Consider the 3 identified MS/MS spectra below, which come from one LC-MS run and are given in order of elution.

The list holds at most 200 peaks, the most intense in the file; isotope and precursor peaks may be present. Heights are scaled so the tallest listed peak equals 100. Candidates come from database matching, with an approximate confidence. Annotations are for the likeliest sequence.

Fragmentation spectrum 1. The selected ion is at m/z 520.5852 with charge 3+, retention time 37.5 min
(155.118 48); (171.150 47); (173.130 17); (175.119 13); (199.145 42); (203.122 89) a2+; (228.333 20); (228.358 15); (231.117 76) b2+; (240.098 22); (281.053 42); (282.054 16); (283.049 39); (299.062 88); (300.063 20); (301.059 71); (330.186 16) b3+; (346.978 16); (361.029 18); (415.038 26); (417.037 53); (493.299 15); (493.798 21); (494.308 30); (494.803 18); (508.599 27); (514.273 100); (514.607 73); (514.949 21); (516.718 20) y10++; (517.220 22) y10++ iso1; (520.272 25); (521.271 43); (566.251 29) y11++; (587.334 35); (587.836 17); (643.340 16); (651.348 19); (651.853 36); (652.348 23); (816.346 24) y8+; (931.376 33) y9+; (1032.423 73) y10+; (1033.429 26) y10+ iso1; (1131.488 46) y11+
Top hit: VMVVVTDGESHDGSK
Chance of being right: 90%
Chemical formula: C64H106N18O25S
Precursor error: +2.6 ppm
Observed mass: 1558.734 Da

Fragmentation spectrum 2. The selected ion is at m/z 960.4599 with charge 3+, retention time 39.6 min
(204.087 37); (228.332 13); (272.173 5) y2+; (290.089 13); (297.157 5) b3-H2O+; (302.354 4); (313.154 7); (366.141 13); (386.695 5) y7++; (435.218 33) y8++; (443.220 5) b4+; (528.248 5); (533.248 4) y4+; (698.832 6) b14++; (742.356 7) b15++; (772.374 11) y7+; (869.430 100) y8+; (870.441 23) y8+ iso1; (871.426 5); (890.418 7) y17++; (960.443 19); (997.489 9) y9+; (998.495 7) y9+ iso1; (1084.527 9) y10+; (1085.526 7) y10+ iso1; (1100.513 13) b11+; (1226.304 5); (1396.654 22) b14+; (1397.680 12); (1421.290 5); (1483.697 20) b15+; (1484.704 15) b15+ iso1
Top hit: AKDQPDGTSLSPAQSPSQSQPPAAC[Carbamidomethyl]TPR
Chance of being right: 90%
Chemical formula: C118H191N37O45S
Precursor error: +2.2 ppm
Observed mass: 2878.358 Da

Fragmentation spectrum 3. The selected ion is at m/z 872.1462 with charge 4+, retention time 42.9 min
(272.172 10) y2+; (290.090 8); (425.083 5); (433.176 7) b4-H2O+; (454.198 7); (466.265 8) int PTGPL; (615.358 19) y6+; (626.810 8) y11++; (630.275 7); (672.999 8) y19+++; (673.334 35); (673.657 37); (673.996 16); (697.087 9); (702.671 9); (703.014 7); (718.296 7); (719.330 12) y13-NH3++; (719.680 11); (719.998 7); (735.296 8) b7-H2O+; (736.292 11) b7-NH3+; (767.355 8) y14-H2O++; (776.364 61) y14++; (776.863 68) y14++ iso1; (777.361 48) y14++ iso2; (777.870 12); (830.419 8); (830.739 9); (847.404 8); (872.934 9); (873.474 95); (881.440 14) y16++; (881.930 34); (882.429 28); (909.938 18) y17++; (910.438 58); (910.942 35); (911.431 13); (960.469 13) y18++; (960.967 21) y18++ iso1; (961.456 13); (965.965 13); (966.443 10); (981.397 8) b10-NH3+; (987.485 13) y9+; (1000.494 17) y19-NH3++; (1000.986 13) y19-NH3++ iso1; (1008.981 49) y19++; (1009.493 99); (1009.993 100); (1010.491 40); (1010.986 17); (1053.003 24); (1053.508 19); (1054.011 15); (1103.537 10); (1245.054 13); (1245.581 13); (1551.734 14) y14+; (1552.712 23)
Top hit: TDSFSNTASSPDATSPTGPLPSDQHQEDSGKAPR
Chance of being right: 90%
Chemical formula: C143H221N43O59
Precursor error: -1.7 ppm
Observed mass: 3484.556 Da

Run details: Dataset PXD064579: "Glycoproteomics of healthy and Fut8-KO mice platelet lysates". The sample material stems from Mus musculus. The sample: material: platelet lysate; extract: HILIC glycopeptide enrichment of tryptic peptides. Proteolytic enzyme: trypsin. Data were collected with HCD fragmentation on Orbitrap Exploris 480.